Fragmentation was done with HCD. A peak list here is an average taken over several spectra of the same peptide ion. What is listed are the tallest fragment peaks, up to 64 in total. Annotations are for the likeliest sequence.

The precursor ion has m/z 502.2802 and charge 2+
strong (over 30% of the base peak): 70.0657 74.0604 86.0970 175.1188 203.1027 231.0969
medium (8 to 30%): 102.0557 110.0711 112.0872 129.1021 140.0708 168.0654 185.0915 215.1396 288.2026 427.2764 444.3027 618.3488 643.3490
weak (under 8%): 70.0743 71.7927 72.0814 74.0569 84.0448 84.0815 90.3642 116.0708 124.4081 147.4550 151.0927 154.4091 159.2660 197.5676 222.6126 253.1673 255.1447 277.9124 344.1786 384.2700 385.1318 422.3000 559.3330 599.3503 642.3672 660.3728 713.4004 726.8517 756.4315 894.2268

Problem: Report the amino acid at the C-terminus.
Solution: That is arginine (R).

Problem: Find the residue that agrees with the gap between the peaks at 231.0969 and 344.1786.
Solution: A residue mass of 113.0841, that of leucine or isoleucine (L/I), matches the observed gap of 113.0817.

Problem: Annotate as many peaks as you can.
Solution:
175.1188,y1
288.2026,y2
444.3027,y3
559.3330,y4
660.3728,y5
231.0969,b2
344.1786,b3
427.2764,y3-17
642.3672,y5-18
643.3490,y5-17
756.4315,y6-17
74.0604,a1
203.1027,a2
215.1396,int LT
84.0448,Imm-E-18
86.0970,Imm-L/I
102.0557,Imm-E
112.0872,Imm-R-17

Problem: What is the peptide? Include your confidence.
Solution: TELTDRIR - confident